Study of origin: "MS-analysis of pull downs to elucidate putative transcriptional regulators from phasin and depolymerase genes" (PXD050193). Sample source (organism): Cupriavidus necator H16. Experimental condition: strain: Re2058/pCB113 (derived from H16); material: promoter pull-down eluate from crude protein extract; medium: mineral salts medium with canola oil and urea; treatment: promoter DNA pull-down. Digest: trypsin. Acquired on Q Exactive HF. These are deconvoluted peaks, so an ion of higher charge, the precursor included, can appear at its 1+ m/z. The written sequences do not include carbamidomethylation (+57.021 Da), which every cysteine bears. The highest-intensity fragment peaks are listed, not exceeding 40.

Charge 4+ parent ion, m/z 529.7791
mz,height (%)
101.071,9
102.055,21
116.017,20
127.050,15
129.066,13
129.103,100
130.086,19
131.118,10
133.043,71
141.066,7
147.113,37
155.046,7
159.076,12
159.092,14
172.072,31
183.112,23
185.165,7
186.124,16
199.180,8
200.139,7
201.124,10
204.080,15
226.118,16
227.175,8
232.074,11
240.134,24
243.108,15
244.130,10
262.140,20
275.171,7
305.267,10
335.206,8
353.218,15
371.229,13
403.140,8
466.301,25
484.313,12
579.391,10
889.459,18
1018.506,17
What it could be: {"EKIILCAGNVEGVDKVEDK": "90%"}
Modifications: only the fixed ones | Intensity explained: 61% | Species: Cupriavidus necator | Measured neutral mass: 2115.087 Da
Fragment assignments:
102.055	a1
129.103	y1-H2O
130.086	y1-NH3
133.043	immonium C(cam)
147.113	y1
240.134	b2-H2O
243.108	int(AGN)
244.130	y2-H2O
262.140	y2
353.218	b3-H2O
371.229	b3
403.140	int(CAGN)
466.301	b4-H2O
484.313	b4
579.391	b5-H2O
889.459	y8
1018.506	y9